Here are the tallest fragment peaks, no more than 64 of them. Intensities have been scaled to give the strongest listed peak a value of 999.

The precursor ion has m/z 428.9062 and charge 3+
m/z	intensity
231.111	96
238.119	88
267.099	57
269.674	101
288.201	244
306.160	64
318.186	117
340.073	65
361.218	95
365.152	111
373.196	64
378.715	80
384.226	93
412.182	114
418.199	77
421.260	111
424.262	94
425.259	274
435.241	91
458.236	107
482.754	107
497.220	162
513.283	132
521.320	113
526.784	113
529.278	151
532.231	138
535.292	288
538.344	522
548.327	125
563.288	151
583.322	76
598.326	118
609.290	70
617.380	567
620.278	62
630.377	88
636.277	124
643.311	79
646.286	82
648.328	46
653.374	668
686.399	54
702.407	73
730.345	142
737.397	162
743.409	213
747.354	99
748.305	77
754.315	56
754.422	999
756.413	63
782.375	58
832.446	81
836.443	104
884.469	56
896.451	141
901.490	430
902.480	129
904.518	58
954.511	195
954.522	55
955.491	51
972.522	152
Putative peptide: KSPAFTDLHLR - 0.99
Modified residues: none; Chemical formula: C58H93N17O16; Backbone bonds with an ion: 8 of 10; Protein: Apolipoprotein B-100 (APOB, P04114); Protein positions: 3979-3989; Protein's organism: Homo sapiens; Cleavage: one end was not made by the enzyme; Order taken from the database: K1-S2, L10-R11
Interpreted peaks: y4++ 269.674 | y2 288.201 | y5-H2O++ 318.186 | b4 384.226 | y3 425.259 | b5-H2O 513.283 | y4-NH3 521.320 | y9-NH3++ 526.784 | y9++ 535.292 | y4 538.344 | y5 653.374 | b7-NH3 730.345 | y6-NH3 737.397 | b7 747.354 | y6 754.422 | y7-NH3 884.469 | y7 901.490 | y8-H2O 954.511 | y8-NH3 955.491 | y8 972.522

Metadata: Sample species: Homo sapiens. The study examines how metabolic syndrome relates to restenosis after stenting in peripheral arterial disease, profiling the proteome and lysine 2-hydroxyisobutyrylation (Khib) in human femoral artery tissue. Whole-proteome and Khib-modified peptide analyses were performed on restenotic vessels from patients with and without metabolic syndrome. The protease used was trypsin. Measured on timsTOF Pro. Fragment peaks have been charge-reduced to 1+ wherever their charge could be determined.